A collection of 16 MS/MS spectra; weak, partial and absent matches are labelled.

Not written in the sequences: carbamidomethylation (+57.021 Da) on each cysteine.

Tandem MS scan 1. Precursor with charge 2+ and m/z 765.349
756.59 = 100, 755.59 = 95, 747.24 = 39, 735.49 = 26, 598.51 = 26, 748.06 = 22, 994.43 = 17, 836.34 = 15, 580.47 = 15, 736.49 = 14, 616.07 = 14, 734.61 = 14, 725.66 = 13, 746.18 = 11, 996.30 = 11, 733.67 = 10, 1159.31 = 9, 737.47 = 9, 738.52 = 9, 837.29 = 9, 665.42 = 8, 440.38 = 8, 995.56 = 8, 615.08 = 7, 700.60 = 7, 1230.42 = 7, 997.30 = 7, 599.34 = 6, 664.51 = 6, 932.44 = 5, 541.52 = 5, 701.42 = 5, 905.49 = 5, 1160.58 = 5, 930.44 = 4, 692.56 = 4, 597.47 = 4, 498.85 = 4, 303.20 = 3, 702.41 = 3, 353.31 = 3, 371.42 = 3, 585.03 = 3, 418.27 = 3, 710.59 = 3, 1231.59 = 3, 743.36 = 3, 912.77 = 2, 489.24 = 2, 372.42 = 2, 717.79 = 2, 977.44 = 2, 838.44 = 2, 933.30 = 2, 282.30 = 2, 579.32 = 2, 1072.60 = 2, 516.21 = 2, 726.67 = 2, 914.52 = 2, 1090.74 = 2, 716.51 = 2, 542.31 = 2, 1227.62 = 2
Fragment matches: 282.30 = b3-H2O, 303.20 = y3, 353.31 = b4-H2O, 440.38 = y4, 498.85 = y9^2, 516.21 = b5-H2O, 580.47 = y10^2, 598.51 = y6, 599.34 = y6 isotope, 616.07 = y11^2, 665.42 = y12^2, 735.49 = y7, 736.49 = y7 isotope, 756.59 = p-H2O^2, 836.34 = y8, 837.29 = y8 isotope, 914.52 = b8-H2O, 932.44 = b8, 933.30 = b8 isotope, 996.30 = y9, 997.30 = y9 isotope, 1072.60 = b10-H2O, 1159.31 = y10, 1227.62 = b11
Call: EAVAYCTHGTHGAR
Conf.: firm, 99%
Alternatives: none

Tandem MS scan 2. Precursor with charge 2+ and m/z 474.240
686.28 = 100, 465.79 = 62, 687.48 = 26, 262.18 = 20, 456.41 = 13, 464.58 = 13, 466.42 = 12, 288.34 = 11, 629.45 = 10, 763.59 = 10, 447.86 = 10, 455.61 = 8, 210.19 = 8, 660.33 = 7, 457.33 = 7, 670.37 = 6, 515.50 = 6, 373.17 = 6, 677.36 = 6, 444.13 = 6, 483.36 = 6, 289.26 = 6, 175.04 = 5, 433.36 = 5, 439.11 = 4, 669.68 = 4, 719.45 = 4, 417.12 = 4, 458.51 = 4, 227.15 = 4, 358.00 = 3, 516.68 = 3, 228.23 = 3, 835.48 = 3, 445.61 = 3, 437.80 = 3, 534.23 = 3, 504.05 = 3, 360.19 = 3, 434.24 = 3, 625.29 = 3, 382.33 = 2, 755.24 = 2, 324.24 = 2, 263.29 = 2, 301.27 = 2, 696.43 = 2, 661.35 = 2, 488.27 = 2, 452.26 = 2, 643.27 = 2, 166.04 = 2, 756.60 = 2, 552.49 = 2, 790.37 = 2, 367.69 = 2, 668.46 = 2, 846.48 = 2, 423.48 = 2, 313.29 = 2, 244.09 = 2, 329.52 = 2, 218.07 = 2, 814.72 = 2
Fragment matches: 175.04 = y1, 262.18 = b2, 288.34 = y2, 301.27 = b3-H2O, 433.36 = b4, 515.50 = y5, 629.45 = y6, 643.27 = b7-NH3, 660.33 = b7, 661.35 = b7 isotope, 686.28 = y7, 687.48 = y7 isotope
Call: TCGNGGIIR
Conf.: firm, 98%
Alternatives: none

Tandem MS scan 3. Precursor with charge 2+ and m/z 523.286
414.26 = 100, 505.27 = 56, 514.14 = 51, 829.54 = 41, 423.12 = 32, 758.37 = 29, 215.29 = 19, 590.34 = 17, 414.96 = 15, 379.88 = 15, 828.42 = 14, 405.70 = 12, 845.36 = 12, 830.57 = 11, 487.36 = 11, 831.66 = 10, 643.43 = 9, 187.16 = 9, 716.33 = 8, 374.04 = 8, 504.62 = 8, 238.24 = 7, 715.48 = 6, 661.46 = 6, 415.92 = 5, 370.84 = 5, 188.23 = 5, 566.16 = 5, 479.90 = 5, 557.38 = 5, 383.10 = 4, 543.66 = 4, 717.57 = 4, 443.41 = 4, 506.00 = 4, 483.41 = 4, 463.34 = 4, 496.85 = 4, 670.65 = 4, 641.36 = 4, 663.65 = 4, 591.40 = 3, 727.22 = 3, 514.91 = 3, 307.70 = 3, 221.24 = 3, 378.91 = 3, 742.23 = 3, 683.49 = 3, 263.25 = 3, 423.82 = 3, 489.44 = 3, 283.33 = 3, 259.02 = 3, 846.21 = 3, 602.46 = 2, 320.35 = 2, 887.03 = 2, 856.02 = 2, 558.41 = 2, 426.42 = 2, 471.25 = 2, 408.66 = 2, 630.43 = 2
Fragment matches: no ion series assigned
Call: unidentified

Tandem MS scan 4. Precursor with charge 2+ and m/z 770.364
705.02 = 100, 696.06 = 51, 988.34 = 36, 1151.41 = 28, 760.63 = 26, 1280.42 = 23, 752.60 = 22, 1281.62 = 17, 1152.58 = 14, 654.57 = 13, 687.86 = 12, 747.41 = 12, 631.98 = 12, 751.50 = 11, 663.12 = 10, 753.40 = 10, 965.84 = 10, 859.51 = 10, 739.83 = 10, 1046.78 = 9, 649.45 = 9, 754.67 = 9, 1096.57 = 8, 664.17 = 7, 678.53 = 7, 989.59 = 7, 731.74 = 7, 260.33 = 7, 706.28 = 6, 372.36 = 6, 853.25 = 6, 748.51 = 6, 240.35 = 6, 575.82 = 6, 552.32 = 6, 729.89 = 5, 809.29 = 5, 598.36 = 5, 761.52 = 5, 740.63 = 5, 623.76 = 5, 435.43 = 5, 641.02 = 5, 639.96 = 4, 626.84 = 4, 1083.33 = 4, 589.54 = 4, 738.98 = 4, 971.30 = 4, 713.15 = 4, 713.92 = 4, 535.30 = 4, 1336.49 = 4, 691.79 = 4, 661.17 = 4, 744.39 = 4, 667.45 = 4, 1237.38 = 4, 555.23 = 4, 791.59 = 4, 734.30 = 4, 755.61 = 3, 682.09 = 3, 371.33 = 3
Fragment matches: no ion series assigned
Call: no reliable match

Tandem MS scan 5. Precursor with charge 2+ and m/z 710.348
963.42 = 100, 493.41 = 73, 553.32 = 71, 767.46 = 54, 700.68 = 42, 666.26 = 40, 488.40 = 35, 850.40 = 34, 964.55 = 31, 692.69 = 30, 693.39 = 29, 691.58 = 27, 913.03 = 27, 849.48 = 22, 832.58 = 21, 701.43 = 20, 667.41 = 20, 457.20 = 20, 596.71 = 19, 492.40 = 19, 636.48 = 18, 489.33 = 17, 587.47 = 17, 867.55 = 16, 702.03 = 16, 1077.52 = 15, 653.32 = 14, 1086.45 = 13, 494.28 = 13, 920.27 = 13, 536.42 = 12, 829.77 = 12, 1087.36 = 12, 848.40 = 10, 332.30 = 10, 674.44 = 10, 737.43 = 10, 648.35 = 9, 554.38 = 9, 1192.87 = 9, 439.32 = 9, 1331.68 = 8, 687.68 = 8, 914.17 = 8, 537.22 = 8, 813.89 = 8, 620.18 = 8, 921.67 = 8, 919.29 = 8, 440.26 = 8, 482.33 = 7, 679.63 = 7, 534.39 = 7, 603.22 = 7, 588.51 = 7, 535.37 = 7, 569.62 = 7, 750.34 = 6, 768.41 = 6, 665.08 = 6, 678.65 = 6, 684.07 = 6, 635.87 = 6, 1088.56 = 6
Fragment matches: 439.32 = b4-H2O, 457.20 = b4, 482.33 = y8^2, 653.32 = y11^2, 832.58 = b7, 848.40 = y7, 963.42 = y8, 964.55 = y8 isotope
Call: NARDDEMTRALK
Conf.: speculative, 30%
Alternatives: none

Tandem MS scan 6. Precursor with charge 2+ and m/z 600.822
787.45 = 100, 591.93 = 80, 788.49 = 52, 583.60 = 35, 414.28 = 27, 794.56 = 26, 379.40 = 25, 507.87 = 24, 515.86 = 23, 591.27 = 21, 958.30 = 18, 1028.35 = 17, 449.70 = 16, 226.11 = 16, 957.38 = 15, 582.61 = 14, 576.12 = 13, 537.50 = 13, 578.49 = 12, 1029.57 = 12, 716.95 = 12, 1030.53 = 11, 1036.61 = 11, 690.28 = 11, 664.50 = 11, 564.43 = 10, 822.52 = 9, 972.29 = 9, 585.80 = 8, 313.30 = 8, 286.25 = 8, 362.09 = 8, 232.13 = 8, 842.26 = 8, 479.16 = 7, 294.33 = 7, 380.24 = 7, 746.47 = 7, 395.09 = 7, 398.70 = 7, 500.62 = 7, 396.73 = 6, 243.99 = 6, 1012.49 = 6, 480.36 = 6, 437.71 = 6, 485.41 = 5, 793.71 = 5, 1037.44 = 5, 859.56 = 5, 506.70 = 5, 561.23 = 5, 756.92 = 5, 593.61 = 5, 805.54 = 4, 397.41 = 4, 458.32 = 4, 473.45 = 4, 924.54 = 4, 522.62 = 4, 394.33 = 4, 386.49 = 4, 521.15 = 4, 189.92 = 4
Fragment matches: 232.13 = y2, 286.25 = b3, 379.40 = y3, 380.24 = y3 isotope, 394.33 = y7^2, 414.28 = b4, 458.32 = y8^2, 515.86 = y9^2, 591.27 = b6-NH3, 591.93 = p-H2O^2, 690.28 = y6, 787.45 = y7, 788.49 = y7 isotope, 805.54 = b8-NH3, 822.52 = b8, 1012.49 = y9-H2O
Call: GLDQPPLTFGR
Conf.: firm, 98%
Alternatives: none

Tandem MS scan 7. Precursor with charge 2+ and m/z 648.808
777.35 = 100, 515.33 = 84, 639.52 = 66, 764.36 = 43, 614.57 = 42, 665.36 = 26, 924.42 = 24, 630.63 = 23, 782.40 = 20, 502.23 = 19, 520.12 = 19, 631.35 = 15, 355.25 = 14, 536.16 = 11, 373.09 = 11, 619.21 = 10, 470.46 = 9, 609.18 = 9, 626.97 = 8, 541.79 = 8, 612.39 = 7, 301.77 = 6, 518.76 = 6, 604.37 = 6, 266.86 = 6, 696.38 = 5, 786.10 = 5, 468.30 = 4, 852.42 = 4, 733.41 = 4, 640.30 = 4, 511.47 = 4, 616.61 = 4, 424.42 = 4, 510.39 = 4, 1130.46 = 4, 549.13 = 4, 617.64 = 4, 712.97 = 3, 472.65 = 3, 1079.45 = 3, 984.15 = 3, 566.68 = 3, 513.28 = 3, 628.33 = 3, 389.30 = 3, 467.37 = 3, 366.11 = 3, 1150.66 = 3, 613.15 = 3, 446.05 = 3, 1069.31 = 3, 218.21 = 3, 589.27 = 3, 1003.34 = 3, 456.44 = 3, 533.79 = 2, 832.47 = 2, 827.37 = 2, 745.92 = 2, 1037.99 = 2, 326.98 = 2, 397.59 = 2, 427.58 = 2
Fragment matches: 218.21 = y2, 373.09 = b4, 389.30 = y7^2, 502.23 = b5-H2O, 515.33 = y5, 520.12 = b5, 639.52 = p-H2O^2, 665.36 = b6-H2O, 764.36 = b7-H2O, 777.35 = y7, 782.40 = b7, 924.42 = y8
Call: EAGDFYVPAEAK
Conf.: good, 95%
Alternatives: none

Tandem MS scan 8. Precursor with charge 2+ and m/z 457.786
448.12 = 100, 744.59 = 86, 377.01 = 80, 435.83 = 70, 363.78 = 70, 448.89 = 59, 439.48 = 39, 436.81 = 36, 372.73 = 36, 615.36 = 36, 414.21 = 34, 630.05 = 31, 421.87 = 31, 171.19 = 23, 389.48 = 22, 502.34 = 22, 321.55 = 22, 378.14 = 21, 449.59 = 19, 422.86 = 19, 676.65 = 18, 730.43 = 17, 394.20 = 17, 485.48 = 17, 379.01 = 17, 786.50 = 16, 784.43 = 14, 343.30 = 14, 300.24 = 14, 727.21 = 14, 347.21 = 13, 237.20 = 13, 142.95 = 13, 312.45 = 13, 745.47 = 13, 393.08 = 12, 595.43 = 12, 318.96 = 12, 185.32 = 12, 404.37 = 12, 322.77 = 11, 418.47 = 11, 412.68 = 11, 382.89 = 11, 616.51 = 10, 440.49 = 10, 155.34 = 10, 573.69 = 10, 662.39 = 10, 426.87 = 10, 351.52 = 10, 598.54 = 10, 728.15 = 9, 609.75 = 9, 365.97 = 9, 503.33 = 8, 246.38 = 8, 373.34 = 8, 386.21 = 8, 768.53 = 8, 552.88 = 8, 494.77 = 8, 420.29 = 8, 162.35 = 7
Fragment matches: 171.19 = b2, 300.24 = b3, 372.73 = y6^2, 389.48 = y3, 502.34 = y4, 503.33 = y4 isotope, 615.36 = y5, 616.51 = y5 isotope, 744.59 = y6, 745.47 = y6 isotope, 768.53 = b7
Call: AVELLNKK
Conf.: good, 85%
Alternatives: none

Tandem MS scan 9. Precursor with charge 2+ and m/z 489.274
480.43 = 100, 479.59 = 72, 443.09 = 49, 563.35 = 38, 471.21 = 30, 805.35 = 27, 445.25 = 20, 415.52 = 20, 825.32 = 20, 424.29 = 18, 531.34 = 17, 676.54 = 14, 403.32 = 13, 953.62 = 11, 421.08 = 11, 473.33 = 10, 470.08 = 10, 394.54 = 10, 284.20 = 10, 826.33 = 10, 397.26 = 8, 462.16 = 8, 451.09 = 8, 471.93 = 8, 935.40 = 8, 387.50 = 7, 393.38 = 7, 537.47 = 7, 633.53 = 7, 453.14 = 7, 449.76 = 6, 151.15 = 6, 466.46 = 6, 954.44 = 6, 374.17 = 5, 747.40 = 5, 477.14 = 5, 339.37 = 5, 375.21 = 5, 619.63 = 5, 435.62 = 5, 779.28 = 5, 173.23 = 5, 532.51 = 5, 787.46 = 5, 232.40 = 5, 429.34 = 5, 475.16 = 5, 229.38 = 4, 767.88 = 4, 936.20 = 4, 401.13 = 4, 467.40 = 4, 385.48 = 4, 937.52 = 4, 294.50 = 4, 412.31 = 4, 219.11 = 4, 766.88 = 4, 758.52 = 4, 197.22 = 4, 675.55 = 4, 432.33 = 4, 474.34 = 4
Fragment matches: 284.20 = b3-NH3, 393.38 = y3, 397.26 = b4-H2O, 403.32 = y7^2, 480.43 = p-H2O^2, 563.35 = y5, 805.35 = y7
Call: DGKNGLVFK
Conf.: tentative, 45%
Alternatives: none

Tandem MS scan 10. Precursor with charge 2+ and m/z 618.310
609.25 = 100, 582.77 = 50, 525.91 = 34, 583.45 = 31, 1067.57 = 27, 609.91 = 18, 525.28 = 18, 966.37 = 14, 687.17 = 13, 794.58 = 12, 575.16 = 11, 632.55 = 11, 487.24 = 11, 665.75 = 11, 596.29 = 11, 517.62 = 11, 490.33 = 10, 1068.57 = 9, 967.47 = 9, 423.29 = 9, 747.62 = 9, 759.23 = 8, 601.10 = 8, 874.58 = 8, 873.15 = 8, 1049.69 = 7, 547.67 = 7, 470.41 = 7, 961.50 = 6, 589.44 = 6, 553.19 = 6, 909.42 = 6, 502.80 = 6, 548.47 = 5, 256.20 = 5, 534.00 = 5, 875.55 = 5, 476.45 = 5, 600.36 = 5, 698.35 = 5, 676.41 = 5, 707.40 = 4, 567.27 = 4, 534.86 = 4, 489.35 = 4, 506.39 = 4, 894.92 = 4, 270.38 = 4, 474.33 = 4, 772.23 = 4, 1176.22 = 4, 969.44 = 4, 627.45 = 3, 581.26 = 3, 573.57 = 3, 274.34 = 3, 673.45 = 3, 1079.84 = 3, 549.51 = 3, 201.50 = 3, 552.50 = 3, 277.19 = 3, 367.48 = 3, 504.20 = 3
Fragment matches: 423.29 = y3, 525.28 = y9-H2O^2, 552.50 = y4, 553.19 = b6-H2O, 582.77 = y10^2, 609.25 = p-H2O^2, 794.58 = y6, 909.42 = y7, 966.37 = y8, 967.47 = y8 isotope, 1049.69 = y9-H2O, 1067.57 = y9, 1068.57 = y9 isotope
Call: APTGDELEYLK
Conf.: firm, 98%
Alternatives: none

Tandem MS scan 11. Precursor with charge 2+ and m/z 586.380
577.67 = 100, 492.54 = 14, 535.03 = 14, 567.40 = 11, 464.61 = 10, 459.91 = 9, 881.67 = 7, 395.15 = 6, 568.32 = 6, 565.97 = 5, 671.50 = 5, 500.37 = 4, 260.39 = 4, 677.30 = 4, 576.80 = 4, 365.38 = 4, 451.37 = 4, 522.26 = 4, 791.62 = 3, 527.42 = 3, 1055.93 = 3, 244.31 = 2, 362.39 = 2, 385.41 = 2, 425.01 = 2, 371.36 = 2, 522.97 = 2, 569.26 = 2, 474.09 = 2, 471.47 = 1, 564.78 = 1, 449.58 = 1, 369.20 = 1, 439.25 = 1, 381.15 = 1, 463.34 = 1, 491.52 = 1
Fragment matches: no ion series assigned
Call: not identified

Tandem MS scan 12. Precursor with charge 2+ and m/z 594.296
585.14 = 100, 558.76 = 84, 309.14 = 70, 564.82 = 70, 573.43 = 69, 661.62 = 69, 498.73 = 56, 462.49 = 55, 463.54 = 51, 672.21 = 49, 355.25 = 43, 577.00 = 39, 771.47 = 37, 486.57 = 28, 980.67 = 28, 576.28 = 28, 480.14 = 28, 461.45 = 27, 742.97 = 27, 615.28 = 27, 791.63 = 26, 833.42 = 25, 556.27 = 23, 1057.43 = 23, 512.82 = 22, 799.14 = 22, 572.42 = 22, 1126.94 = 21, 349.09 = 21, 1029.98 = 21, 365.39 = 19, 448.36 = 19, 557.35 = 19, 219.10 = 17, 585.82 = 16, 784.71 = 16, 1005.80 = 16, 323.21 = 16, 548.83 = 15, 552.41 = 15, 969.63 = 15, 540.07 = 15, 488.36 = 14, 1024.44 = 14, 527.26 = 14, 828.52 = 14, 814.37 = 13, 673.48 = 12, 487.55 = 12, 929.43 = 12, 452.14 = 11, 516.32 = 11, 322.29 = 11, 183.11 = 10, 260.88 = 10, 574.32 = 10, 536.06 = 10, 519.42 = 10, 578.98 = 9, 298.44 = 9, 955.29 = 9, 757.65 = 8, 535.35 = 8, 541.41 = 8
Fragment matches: no ion series assigned
Call: unidentified

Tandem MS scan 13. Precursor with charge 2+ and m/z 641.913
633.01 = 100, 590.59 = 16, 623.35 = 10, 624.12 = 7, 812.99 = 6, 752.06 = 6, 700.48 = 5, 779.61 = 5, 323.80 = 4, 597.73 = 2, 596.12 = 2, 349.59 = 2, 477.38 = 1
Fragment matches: no ion series assigned
Call: unknown

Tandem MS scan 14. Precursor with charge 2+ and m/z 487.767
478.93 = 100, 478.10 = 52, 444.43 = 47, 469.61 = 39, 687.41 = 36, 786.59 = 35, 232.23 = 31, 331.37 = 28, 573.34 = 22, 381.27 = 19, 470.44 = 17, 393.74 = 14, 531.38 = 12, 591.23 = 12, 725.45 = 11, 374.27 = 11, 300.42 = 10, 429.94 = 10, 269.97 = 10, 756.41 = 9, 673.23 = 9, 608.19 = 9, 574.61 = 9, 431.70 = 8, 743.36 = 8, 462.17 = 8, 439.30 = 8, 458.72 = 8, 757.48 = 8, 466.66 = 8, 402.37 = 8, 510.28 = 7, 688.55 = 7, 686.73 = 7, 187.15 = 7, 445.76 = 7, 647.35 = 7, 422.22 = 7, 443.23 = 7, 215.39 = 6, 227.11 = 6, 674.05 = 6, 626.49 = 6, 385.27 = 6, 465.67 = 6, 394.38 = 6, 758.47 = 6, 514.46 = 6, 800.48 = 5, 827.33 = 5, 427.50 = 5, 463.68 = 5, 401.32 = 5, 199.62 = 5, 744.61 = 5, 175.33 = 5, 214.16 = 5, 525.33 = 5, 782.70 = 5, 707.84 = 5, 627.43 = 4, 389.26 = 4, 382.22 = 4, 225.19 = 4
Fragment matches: 175.33 = y1, 232.23 = y2, 331.37 = y3, 374.27 = a4, 385.27 = b4-NH3, 393.74 = y7^2, 402.37 = b4, 444.43 = y4, 478.93 = p-H2O^2, 531.38 = b5, 573.34 = y5, 626.49 = b6-H2O, 687.41 = y6, 688.55 = y6 isotope, 725.45 = b7-H2O, 743.36 = b7, 786.59 = y7, 800.48 = b8
Call: STVNELVGR
Conf.: firm, 99%
Alternatives: none

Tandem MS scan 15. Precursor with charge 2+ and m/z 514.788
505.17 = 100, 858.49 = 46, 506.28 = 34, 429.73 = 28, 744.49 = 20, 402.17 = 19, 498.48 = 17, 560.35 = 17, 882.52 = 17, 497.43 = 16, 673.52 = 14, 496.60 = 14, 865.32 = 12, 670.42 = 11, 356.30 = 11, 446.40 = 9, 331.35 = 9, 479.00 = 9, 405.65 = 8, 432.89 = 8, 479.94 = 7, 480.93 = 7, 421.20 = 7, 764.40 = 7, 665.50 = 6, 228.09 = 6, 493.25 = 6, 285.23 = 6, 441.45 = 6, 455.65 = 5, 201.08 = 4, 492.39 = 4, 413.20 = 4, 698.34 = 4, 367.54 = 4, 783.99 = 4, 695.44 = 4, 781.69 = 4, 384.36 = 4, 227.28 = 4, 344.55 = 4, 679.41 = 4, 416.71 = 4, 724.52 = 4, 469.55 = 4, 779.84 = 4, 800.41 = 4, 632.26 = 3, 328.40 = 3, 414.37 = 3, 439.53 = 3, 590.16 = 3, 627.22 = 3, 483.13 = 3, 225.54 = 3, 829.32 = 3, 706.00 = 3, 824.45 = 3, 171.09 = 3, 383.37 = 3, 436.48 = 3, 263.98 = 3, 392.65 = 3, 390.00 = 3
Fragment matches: 171.09 = b2, 285.23 = b3, 356.30 = b4, 429.73 = y8^2, 446.40 = y4, 560.35 = y5, 673.52 = y6, 695.44 = b7-NH3, 744.49 = y7, 858.49 = y8, 882.52 = b9
Call: AVNALNEAVK
Conf.: good, 95%
Alternatives: none

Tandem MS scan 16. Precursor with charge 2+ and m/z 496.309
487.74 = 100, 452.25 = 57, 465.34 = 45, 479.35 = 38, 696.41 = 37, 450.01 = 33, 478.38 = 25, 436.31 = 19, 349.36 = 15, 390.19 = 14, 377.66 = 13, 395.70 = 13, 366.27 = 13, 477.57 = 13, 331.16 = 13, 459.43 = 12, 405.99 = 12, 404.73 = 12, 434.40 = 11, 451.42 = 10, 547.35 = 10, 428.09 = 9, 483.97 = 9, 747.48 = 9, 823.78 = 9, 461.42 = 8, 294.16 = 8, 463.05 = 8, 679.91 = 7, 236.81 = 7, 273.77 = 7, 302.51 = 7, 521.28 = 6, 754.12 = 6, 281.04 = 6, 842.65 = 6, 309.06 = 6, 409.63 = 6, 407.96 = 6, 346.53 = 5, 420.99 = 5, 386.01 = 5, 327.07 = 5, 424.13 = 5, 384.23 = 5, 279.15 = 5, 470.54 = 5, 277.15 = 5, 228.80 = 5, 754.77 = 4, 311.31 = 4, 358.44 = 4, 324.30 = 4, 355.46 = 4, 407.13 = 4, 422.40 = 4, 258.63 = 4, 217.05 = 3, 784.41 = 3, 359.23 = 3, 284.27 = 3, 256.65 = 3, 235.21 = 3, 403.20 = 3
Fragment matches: no ion series assigned
Call: no confident match

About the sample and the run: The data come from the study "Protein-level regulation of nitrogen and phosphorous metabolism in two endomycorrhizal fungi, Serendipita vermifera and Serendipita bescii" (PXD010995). The sample was taken from Serendipita vermifera MAFF 305830. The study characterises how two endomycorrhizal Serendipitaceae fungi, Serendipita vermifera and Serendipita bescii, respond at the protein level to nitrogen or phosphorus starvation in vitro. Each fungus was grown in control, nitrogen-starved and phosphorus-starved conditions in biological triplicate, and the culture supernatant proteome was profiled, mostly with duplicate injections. Proteins were digested with trypsin. Fragments were measured at unit resolution, so match them within 0.5 m/z.